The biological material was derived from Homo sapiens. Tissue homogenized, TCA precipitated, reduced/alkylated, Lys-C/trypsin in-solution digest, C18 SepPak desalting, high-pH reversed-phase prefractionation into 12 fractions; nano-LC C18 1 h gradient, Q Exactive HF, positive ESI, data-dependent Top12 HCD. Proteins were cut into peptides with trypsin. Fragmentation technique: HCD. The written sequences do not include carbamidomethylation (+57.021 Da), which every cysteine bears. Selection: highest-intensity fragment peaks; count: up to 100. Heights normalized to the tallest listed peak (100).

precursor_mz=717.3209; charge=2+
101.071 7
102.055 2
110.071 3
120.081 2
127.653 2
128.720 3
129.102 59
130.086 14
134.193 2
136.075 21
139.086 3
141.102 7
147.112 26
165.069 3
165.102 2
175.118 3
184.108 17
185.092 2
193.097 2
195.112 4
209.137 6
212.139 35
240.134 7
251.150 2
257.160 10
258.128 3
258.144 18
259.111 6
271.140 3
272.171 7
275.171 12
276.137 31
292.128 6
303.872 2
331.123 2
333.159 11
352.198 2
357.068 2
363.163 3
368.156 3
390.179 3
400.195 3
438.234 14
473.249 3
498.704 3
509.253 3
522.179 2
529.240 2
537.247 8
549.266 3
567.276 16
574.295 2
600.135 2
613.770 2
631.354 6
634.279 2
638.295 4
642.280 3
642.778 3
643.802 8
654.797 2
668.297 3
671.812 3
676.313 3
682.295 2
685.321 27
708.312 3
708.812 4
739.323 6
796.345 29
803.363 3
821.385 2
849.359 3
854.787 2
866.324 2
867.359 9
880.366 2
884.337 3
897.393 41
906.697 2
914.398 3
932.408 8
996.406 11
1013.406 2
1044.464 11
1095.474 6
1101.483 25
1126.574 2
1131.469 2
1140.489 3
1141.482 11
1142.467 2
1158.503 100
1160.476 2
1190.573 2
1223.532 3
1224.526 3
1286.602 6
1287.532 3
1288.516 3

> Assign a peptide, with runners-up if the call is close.
1) M[Oxidation]KGGFTGGDEYQK (99%)

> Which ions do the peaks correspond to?
immonium Q 101.071 | immonium E 102.055 | immonium F 120.081 | y1-H2O 129.102 | y1-NH3 130.086 | immonium Y 136.075 | y1 147.112 | b2-CH4SO 212.139 | y2-H2O 257.160 | b2-H2O 258.128 | y2-NH3 258.144 | b2-NH3 259.111 | y2 275.171 | b2 276.137 | internal YQ 292.128 | internal TGGD 331.123 | b3 333.159 | internal GGFT 363.163 | b8-NH3²⁺ 368.156 | b4 390.179 | y3 438.234 | b5-CH4SO 473.249 | b10²⁺ 498.704 | a5 509.253 | b5 537.247 | y4-H2O 549.266 | y4 567.276 | b6-CH4SO 574.295 | b6 638.295 | y12²⁺ 643.802 | prec-CH4SO²⁺ 685.321 | prec-H2O²⁺ 708.312 | prec-NH3²⁺ 708.812 | y6 739.323 | y7 796.345 | b9-CH4SO 803.363 | b9-H2O 849.359 | b9 867.359 | y8-NH3 880.366 | y8 897.393 | b10-CH4SO 932.408 | b10 996.406 | y9 1044.464 | b11-CH4SO 1095.474 | y10 1101.483 | y11-H2O 1140.489 | y11 1158.503 | b12-CH4SO 1223.532 | b12-CH4SO+i 1224.526 | y12 1286.602 | b12 1287.532

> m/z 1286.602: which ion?
m/z 1286.602 is assigned as y12, that is, the last 12 residues (KGGFTGGDEYQK), charge 1+.